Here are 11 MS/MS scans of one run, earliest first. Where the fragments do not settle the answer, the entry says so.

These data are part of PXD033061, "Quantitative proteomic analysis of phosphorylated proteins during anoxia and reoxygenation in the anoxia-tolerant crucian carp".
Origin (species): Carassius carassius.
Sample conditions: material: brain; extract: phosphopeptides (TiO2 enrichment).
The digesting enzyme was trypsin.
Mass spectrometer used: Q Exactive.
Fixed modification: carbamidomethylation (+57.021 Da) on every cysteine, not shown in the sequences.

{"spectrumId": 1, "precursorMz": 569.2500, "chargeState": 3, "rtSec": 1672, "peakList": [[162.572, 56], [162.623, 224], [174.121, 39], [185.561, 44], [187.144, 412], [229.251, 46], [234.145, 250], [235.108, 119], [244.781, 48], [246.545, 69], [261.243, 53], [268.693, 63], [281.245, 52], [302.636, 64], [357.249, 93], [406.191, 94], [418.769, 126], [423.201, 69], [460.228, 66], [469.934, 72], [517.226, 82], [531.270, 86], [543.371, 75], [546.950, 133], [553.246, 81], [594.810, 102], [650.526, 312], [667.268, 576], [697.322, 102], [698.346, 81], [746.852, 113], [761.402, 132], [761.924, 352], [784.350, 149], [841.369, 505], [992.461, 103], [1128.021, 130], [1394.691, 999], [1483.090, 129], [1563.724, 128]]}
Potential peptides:
1) DEHGIDPTGSYQGDSK: fairly high, 90%
Modifications: none; Monoisotopic mass: 1704.7227 Da; Matched intensity: 28%; Cleavages seen: 6 of 15; Protein: Tubulin beta chain (LOC113039845, A0A6P6J2G2); Precursor neutral mass: 1704.728 Da
What each peak is: {"234.145": "y2", "406.191": "y4", "423.201": "internal HGID", "517.226": "y5-NH3", "667.268": "b6", "697.322": "y6", "784.350": "y7", "841.369": "y8"}

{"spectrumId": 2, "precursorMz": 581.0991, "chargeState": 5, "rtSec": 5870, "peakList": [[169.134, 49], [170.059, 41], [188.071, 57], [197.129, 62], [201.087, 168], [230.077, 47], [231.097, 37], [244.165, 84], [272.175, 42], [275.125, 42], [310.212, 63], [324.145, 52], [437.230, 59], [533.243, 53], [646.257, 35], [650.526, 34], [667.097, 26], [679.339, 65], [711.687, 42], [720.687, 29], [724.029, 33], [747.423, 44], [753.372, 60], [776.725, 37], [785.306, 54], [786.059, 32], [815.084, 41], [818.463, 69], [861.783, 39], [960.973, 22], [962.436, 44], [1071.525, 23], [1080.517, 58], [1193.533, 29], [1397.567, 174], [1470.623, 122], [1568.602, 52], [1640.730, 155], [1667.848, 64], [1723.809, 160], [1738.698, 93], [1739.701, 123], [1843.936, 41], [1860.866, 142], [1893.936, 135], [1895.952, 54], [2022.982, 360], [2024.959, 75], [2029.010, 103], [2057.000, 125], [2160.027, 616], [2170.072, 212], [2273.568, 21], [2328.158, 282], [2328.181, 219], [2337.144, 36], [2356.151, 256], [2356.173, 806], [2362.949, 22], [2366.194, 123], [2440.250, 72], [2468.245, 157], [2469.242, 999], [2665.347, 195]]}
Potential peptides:
1) IWHHTFYNELRVAPEEHPVLLTEA: low, 50%
Precursor neutral mass: 2900.459 Da
What each peak is: {"169.134": "internal PV-CO", "197.129": "internal PV", "201.087": "y2-H2O", "231.097": "internal TE", "272.175": "a2", "275.125": "internal HH", "310.212": "internal PVL", "324.145": "internal WH", "437.230": "b3", "720.687": "b17 3+", "776.725": "y20 3+", "786.059": "b19 3+", "1071.525": "b17-H2O 2+", "1080.517": "b17 2+", "1667.848": "b13", "1893.936": "b15", "2022.982": "b16", "2160.027": "b17", "2328.158": "a19", "2328.181": "y20", "2356.173": "b19", "2469.242": "b20", "2665.347": "b22-H2O"}

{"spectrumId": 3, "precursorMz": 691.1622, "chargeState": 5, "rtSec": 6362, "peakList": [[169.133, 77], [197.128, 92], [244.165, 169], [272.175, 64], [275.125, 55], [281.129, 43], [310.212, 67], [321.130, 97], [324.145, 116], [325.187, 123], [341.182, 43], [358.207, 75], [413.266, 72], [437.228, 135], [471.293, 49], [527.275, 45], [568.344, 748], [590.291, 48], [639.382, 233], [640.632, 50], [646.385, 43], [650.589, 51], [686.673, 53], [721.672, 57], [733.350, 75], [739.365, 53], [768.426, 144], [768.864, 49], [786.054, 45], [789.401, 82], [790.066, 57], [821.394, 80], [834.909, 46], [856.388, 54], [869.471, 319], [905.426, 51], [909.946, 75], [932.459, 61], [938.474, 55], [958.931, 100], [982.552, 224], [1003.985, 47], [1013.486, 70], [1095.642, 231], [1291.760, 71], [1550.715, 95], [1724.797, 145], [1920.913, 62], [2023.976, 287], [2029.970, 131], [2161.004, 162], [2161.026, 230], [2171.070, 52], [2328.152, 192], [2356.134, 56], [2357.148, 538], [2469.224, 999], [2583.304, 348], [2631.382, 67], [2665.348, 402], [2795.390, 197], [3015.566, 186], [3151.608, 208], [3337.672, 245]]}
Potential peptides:
1) IWHHTFYN(+0.98)ELRVAPEEHPVLLTEAPLNPK: medium, 75%
Precursor neutral mass: 3450.775 Da
What each peak is: {"169.133": "internal PV-CO", "197.128": "internal PV", "244.165": "y2", "272.175": "a2", "275.125": "internal HH", "310.212": "internal PVL", "324.145": "internal WH", "325.187": "internal PLN", "341.182": "y3-NH3", "358.207": "y3", "437.228": "b3", "471.293": "y4", "568.344": "y5", "639.382": "y6", "646.385": "y12 2+", "768.426": "y7", "834.909": "b13 2+", "869.471": "y8", "938.474": "b23 3+", "982.552": "y9", "1003.985": "b16-NH3 2+", "1095.642": "y10", "1291.760": "y12", "2023.976": "b16", "2161.026": "b17", "2357.148": "b19", "2583.304": "b21", "2795.390": "b23-H2O", "3015.566": "y26"}

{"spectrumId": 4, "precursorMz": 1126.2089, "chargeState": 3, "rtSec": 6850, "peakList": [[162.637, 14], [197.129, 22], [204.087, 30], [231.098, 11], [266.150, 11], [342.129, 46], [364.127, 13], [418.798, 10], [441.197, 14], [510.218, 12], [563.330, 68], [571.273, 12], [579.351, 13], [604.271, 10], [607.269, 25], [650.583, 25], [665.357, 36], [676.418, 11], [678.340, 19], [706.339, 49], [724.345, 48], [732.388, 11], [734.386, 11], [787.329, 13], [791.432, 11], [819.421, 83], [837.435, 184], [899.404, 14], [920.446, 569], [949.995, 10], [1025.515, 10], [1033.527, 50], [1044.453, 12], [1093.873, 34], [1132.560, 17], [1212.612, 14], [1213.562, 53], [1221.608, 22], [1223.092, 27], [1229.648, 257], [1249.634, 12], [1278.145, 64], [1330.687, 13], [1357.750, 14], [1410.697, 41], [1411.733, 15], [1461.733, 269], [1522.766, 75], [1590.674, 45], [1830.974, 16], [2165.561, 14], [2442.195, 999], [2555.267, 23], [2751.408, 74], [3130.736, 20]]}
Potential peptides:
1) SM(+15.99)ITHLESEVSSLPQEEWSRMDATATLRR: very low, 30%
2) VAEEHAPSIVFIDEIDAIGTKRYDSNSGGER as its M+1 isotope: very low, 10%
Precursor neutral mass: 3375.605 Da
What each peak is, assuming the first: {"732.388": "y12 2+", "1044.453": "b9", "1223.092": "y21-NH3 2+"}

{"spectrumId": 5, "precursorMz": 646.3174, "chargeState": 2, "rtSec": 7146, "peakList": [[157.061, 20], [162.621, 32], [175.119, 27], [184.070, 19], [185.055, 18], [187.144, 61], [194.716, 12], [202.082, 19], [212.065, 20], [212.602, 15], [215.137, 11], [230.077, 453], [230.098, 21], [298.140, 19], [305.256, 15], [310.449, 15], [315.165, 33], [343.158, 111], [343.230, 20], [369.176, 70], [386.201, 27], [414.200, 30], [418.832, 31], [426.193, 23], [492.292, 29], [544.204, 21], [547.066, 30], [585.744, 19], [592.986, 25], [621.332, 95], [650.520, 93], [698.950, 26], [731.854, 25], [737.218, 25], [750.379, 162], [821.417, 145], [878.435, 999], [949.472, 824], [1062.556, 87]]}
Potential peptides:
1) NN(+0.98)LAGAEELFGR: low, 60%
2) N(+0.98)NLAGAEELFGR: low, 40%
Protein: Clathrin heavy chain (LOC113097152, A0A6P6PC43); Precursor neutral mass: 1290.620 Da
What each peak is, assuming the first: {"175.119": "y1", "202.082": "a2", "212.065": "b2-H2O", "230.077": "b2", "315.165": "a3", "343.158": "b3", "386.201": "a4", "414.200": "b4", "492.292": "y4", "621.332": "y5", "750.379": "y6", "821.417": "y7", "878.435": "y8", "949.472": "y9", "1062.556": "y10"}

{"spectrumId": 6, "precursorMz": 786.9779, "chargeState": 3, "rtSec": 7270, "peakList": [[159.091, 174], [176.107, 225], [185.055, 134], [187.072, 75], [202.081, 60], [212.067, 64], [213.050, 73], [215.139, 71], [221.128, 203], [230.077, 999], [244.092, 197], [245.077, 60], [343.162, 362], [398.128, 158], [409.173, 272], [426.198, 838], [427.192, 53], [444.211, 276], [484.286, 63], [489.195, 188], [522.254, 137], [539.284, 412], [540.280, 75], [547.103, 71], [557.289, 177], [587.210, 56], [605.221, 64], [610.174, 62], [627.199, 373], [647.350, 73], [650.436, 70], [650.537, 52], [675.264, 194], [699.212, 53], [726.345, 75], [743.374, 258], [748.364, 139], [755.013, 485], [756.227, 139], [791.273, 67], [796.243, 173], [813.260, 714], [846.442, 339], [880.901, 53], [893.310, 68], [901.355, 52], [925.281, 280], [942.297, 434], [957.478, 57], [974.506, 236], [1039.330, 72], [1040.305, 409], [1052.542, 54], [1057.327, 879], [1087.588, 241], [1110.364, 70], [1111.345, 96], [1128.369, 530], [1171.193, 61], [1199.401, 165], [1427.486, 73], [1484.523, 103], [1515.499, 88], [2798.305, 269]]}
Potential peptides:
1) DNLTLWTSDNAADEGEGGDGGEN plus a sodium ion in place of a proton (+21.982 Da), site not determined: fairly high, 90%
Precursor neutral mass: 2357.912 Da
What each peak is: {"159.091": "W immonium", "187.072": "internal AD", "202.081": "a2", "212.067": "b2-H2O", "213.050": "b2-NH3", "215.139": "internal LT", "230.077": "b2", "244.092": "y2-H2O", "245.077": "y2-NH3", "343.162": "b3", "426.198": "b4-H2O", "444.211": "b4", "539.284": "b5-H2O", "557.289": "b5", "610.174": "y7-NH3", "627.199": "y7", "726.345": "b6-NH3", "743.374": "b6", "756.227": "y8", "796.243": "y9-NH3", "813.260": "y9", "925.281": "y10-NH3", "942.297": "y10", "1039.330": "y11-H2O", "1040.305": "y11-NH3", "1057.327": "y11", "1110.364": "y12-H2O", "1111.345": "y12-NH3", "1128.369": "y12", "1199.401": "y13", "1515.499": "y16"}

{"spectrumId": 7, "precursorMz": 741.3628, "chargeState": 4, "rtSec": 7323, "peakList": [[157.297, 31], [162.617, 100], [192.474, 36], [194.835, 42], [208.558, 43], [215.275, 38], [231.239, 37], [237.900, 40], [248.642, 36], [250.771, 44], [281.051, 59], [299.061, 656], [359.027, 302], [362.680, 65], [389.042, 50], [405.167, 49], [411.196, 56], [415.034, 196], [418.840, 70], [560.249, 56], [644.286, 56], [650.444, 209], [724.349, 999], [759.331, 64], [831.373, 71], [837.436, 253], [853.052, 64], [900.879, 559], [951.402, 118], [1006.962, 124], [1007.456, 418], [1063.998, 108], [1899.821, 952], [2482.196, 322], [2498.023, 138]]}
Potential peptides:
1) N(+0.98)GPDSDRLPTSHTCFNVLLLPEYSTK: very low, 35%
2) NGPDSDRLPTSHTCFN(+0.98)VLLLPEYSTK: very low, 15%
Precursor neutral mass: 2961.422 Da
What each peak is, assuming the first: {"362.680": "y6 2+", "724.349": "y6", "837.436": "y7", "900.879": "b16 2+", "1006.962": "b18 2+", "1899.821": "b17"}

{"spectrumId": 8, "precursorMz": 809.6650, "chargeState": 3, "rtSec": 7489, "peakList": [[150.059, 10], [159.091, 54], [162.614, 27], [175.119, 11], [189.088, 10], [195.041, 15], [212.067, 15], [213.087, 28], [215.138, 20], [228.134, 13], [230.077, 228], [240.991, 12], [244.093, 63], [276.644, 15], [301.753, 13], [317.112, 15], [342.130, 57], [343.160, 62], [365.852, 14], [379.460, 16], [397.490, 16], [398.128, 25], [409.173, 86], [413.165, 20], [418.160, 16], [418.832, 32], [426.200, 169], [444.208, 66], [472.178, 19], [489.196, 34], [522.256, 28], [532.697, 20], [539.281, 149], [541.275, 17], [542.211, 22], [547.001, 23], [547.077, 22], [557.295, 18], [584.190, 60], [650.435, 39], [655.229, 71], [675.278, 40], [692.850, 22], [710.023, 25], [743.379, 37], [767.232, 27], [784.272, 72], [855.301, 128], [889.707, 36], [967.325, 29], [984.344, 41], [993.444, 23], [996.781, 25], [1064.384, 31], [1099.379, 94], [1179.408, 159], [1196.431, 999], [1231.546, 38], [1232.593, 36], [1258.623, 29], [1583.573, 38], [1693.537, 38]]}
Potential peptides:
1) DNLTLWTSDNAPDEAEAGEGGEN and a sodium ion in place of a proton (+21.982 Da), position not fixed by the fragments: fairly high, 90%
Protein: 14-3-3 protein zeta/delta (ywhaqb, A0A6P6LLK3); Precursor neutral mass: 2425.973 Da
What each peak is: {"159.091": "W immonium", "189.088": "internal TS", "212.067": "b2-H2O", "213.087": "internal PD", "215.138": "internal LT", "228.134": "internal NL", "230.077": "b2", "244.093": "internal GEG", "342.130": "internal PDE", "343.160": "b3", "398.128": "y4", "413.165": "internal APDE", "418.160": "internal TSDN", "426.200": "b4-H2O", "444.208": "b4", "539.281": "b5-H2O", "542.211": "internal PDEAE", "557.295": "b5", "584.190": "y6", "655.229": "y7", "743.379": "b6", "784.272": "y8", "855.301": "y9", "967.325": "y10-NH3", "984.344": "y10", "1099.379": "y11", "1179.408": "y12-NH3", "1196.431": "y12", "1231.546": "b11", "1583.573": "y16"}

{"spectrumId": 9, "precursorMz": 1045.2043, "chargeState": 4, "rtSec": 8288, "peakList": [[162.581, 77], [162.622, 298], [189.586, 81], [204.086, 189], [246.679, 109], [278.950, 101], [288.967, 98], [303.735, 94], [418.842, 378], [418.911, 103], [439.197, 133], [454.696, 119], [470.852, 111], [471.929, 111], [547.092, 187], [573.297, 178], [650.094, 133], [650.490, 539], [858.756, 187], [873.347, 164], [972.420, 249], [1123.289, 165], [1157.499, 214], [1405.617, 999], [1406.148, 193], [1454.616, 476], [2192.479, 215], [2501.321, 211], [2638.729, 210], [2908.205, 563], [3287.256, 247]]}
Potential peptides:
1) RLS(+79.97)DSSFVANLPN(+0.98)GYMMDLQRPSSSSSSSSPAS(+79.97)PATER: low, 55%
Precursor neutral mass: 4176.788 Da
What each peak is: {"454.696": "y8 2+", "573.297": "y5", "873.347": "b7", "972.420": "b8", "1157.499": "b10", "1405.617": "y27-H3PO4 2+", "1454.616": "y27 2+", "2908.205": "y27"}

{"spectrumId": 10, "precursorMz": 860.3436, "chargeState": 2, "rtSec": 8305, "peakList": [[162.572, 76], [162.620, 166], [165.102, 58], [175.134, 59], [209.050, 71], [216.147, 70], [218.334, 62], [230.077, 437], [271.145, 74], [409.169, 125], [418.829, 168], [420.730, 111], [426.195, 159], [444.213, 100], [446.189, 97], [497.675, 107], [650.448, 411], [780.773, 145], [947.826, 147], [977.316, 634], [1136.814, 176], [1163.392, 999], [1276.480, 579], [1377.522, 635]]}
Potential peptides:
1) DNLTLWTSDMQGDDS and a sodium ion in place of a proton (+21.982 Da), position not fixed by the fragments: low, 40%
Precursor neutral mass: 1718.673 Da
What each peak is: {"230.077": "b2", "426.195": "b4-H2O", "444.213": "b4", "977.316": "y9", "1163.392": "y10", "1276.480": "y11", "1377.522": "y12"}

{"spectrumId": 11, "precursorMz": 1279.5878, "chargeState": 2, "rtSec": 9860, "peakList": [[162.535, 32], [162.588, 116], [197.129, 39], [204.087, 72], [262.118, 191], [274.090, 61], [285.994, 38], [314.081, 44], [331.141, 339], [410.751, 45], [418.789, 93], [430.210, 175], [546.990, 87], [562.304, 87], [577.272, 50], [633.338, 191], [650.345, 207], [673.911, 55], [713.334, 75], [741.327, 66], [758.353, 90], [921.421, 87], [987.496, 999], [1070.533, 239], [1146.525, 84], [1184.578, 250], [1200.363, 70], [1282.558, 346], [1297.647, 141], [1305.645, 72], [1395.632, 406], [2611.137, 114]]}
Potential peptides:
1) NFSVFYYEILNT(+79.97)PEQACALAK: fairly high, 90%
Modifications: phosphorylation on T12; Monoisotopic mass: 2557.1600 Da; Matched intensity: 75%; Cleavages seen: 8 of 20; Precursor neutral mass: 2557.161 Da
What each peak is: {"262.118": "b2", "331.141": "b3-H2O", "430.210": "b4-H2O", "562.304": "y5", "577.272": "b5-H2O", "633.338": "y6", "741.327": "b6-NH3", "758.353": "b6", "921.421": "b7", "987.496": "y9", "1070.533": "y10-H3PO4", "1146.525": "b9-NH3", "1184.578": "y11-H3PO4", "1282.558": "y11", "1297.647": "y12-H3PO4", "1395.632": "y12"}